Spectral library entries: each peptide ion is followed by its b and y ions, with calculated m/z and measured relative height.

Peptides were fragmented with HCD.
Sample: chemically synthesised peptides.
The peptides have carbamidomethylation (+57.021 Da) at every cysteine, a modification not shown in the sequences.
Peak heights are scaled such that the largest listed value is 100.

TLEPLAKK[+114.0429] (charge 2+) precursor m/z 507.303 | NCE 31
215.139 62 b2
261.156 6 y1
287.190 1 y4^2
335.716 18 y5^2
344.182 10 b3
389.251 20 y2
460.288 22 y3
573.372 9 y4
670.425 100 y5
799.467 20 y6

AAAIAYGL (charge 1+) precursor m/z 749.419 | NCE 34
132.102 5 y1
143.081 11 b2
189.123 12 y2
214.119 100 b3
327.203 99 b4
352.187 25 y3
398.240 66 b5
423.224 11 y4
536.308 5 y5
561.303 14 b6
618.325 7 b7

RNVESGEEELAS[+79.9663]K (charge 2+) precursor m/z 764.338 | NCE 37
147.113 7 y1
271.151 3 b2
314.111 4 y2
370.220 3 b3
386.683 2 b7^2
498.232 1 y4
499.262 15 b4
515.725 3 b9^2
586.294 7 b5
643.316 7 b6
772.358 26 b7
901.401 41 b8
1030.444 100 b9
1143.528 29 b10
1214.565 8 b11

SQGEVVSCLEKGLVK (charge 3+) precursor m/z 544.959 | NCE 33
147.113 62 y1
216.098 98 b2
246.181 24 y2
273.119 14 b3
359.265 5 y3
393.758 3 y7^2
402.162 4 b4
416.287 22 y4
473.773 16 y8^2
501.230 2 b5
517.289 71 y9^2
544.382 21 y5
566.823 68 y10^2
616.358 46 y11^2
673.424 22 y6
680.879 14 y12^2
687.331 2 b7
709.390 100 y13^2
786.508 18 y7
946.539 19 y8
1033.571 70 y9
1132.639 24 y10
1231.708 4 y11